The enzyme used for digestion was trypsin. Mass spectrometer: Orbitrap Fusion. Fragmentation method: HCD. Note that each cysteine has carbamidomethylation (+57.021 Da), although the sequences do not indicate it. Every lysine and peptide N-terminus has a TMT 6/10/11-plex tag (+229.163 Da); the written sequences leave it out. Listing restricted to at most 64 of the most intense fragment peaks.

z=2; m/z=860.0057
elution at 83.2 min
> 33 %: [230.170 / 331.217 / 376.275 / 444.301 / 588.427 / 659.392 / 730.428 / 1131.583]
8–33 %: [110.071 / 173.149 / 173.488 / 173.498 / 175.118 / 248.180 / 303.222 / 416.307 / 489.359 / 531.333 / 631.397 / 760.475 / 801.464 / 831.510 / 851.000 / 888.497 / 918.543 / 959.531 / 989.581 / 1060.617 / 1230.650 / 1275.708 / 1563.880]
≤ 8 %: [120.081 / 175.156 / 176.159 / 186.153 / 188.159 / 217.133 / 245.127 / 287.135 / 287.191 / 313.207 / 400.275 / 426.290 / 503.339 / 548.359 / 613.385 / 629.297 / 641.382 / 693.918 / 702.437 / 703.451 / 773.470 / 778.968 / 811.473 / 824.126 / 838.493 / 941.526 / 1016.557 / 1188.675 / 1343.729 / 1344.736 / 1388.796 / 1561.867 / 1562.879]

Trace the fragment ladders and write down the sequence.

For the precursor at m/z 860.0057 in charge state 2+, the neutral mass is 1717.997 Da.

y series, read from the C-terminus, beginning at water plus a proton (19.018):
y1 376.275: +357.257 = K(+229.16)
y2 489.359: +113.084 = L/I
y3 588.427: +99.068 = V
y4 703.451: +115.024 = D
y5 760.475: +57.024 = G
y6 831.510: +71.035 = A
y7 918.543: +87.033 = S
y8 989.581: +71.038 = A
y9 1060.617: +71.036 = A
y10 1188.675: +128.058 = Q
y11 1275.708: +87.033 = S
y12 1388.796: +113.088 = L/I
What remains between the final y ion and the whole peptide (MH+)? 330.21 = T with the terminal +229.16

b series, reading in from the N-terminus, initial value a proton (1.007):
b1 331.217: +330.210 = T with the terminal +229.16
b2 444.301: +113.084 = L/I
b3 531.333: +87.032 = S
b4 659.392: +128.059 = Q
b5 730.428: +71.036 = A
b6 801.464: +71.036 = A
b7 888.497: +87.033 = S
b8 959.531: +71.034 = A
b9 1016.557: +57.026 = G
b10 1131.583: +115.026 = D
b11 1230.650: +99.067 = V
b12 1343.729: +113.079 = L/I
Remainder from the last b ion to MH+ minus water: 357.26 = K(+229.16)

Calculated mass 1717.998 Da; matched peptide TISQAASAGDVIK. The mass differences alone cannot distinguish L from I.

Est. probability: 99%
Peak annotations:
| m/z | ion |
|---|---|
| 230.170 | cleaved tag |
| 287.135 | internal SQA |
| 303.222 | a1 |
| 331.217 | b1 |
| 376.275 | y1 |
| 416.307 | a2 |
| 426.290 | b2-H2O |
| 444.301 | b2 |
| 489.359 | y2 |
| 503.339 | a3 |
| 531.333 | b3 |
| 588.427 | y3 |
| 631.397 | a4 |
| 641.382 | b4-H2O |
| 659.392 | b4 |
| 702.437 | a5 |
| 703.451 | y4 |
| 730.428 | b5 |
| 760.475 | y5 |
| 773.470 | a6 |
| 801.464 | b6 |
| 831.510 | y6 |
| 851.000 | p-H2O++ |
| 888.497 | b7 |
| 918.543 | y7 |
| 941.526 | b8-H2O |
| 959.531 | b8 |
| 989.581 | y8 |
| 1016.557 | b9 |
| 1060.617 | y9 |
| 1131.583 | b10 |
| 1188.675 | y10 |
| 1230.650 | b11 |
| 1275.708 | y11 |
| 1343.729 | b12 |
| 1344.736 | b12 M+1 |
| 1388.796 | y12 |